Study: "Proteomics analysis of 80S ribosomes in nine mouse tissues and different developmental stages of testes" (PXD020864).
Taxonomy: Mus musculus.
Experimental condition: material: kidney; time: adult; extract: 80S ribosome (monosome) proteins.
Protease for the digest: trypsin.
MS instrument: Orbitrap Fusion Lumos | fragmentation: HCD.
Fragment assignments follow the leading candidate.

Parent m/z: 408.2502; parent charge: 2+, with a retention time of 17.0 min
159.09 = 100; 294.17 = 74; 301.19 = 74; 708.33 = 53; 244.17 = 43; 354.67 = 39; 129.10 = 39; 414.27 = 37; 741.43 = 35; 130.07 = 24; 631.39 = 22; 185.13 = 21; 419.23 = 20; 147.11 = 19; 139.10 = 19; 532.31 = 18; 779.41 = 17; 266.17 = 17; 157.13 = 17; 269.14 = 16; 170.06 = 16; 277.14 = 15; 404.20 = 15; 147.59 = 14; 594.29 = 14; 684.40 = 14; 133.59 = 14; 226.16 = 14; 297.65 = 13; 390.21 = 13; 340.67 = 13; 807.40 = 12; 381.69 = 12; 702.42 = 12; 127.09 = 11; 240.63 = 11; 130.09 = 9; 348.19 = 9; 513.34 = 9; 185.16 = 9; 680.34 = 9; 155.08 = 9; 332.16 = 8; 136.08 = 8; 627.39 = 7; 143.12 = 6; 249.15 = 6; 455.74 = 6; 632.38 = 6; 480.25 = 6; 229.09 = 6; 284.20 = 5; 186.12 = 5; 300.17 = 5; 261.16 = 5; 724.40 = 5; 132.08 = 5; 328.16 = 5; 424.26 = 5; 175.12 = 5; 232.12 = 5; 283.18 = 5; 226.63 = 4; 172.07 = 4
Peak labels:
y1-H2O 129.10
y1-NH3 130.09
y1 147.11
a2 157.13
b2 185.13
y2 261.16
b3 284.20
y3 348.19
y4 419.23
y5 532.31
y6 631.39
y7-H2O 684.40
y7 702.42
Leading candidate: LAVIASNK
Certainty: 90%
PTMs: none; Formula: C36H66N10O11; Theoretical neutral mass: 814.4913 Da; Matched intensity: 19%; Backbone bonds with an ion: 7 of 7; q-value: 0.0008; From protein: Large ribosomal subunit protein uL13m (Mrpl13, Q9D1P0); Protein positions: 31-38; Protein's organism: Mus musculus; Precursor neutral mass: 814.486 Da; Residues the ladder does not order: none
Apparently also in the isolation window: RHWGGNVLGPK (3+), giving y2 244.17, b2 294.17, y3 301.19, y4 414.27, b3 480.25, y5 513.34, b5 594.29, y6 627.39, b6 708.33, y8 741.43, b7 807.40